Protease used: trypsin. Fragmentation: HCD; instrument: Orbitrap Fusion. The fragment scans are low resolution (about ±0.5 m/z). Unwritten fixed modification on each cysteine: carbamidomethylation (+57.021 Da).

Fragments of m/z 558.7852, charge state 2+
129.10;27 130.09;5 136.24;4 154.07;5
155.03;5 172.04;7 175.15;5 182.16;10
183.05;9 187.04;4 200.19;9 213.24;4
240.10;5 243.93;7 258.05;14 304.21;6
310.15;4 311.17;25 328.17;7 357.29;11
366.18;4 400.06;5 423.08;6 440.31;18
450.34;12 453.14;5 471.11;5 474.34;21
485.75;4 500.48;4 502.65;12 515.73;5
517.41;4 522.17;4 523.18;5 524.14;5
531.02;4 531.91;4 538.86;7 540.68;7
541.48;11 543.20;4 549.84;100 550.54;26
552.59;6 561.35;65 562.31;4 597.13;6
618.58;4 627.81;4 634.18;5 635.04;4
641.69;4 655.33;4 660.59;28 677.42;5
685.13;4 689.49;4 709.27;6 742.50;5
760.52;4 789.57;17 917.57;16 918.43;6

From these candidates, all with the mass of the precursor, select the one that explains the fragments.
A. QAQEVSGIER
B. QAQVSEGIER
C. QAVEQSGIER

QAQEVSGIER (A). Looking at matched b and y ions, we get 9 for A, 7 for B and 7 for C.

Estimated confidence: 99%
Explained peaks: 175.15 = y1; 182.16 = b2-H2O; 200.19 = b2; 304.21 = y2; 310.15 = b3-H2O; 311.17 = b3-NH3; 328.17 = b3; 440.31 = b4-NH3; 450.34 = y8-H2O++; 474.34 = y4; 549.84 = precursor-H2O++; 561.35 = y5; 562.31 = y5 isotope; 660.59 = y6; 789.57 = y7; 917.57 = y8; 918.43 = y8 isotope